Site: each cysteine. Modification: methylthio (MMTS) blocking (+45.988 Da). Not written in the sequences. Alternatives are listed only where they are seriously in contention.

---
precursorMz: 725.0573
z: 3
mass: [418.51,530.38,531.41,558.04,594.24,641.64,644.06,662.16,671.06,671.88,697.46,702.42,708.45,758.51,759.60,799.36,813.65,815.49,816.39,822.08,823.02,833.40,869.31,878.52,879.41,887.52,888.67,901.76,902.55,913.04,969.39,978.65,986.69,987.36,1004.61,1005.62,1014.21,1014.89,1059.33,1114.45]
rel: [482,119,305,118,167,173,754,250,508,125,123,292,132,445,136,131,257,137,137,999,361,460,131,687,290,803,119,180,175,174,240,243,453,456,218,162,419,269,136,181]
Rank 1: SIGISNFNPEQVENILSIAK
Match probability: 90%
PTMs: none
Elemental formula: C96H157N25O32
Monoisotopic mass: 2172.1426 Da
Bond coverage: 9 of 19
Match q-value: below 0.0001
Protein: NADP-dependent oxidoreductase domain-containing protein (BEMITA_LOCUS12668, A0A9P0F6R5)
Residues: 158-177
Organism: Bemisia tabaci
Measured neutral mass: 2172.150 Da
Order taken from the database: S1-I2, G3-N8, P9-E10, N14-I15, S17-A19
Explained peaks:
  418.51 y4
  530.38 b10^2+
  531.41 y5
  558.04 y10^2+
  594.24 b11^2+
  644.06 b12^2+
  671.06 y12^2+
  702.42 b7-17
  708.45 b13^2+
  758.51 y7
  759.60 y7 M+1
  815.49 b8-18
  816.39 b8-17
  822.08 b15^2+
  833.40 b8
  878.52 b16^2+
  887.52 y8
  888.67 y8 M+1
  913.04 b17-18^2+
  986.69 y9
  987.36 y18^2+
  1014.21 b19^2+
  1059.33 b10

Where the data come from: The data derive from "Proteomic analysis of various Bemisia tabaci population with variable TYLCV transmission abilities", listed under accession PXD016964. The sample was sourced from Bemisia tabaci. The sample: material: whole adult insects; medium: cotton seedlings. Protease used: trypsin. Mass spectrometer: LTQ Orbitrap Velos. Fragments were measured at unit resolution, so match them within 0.5 m/z.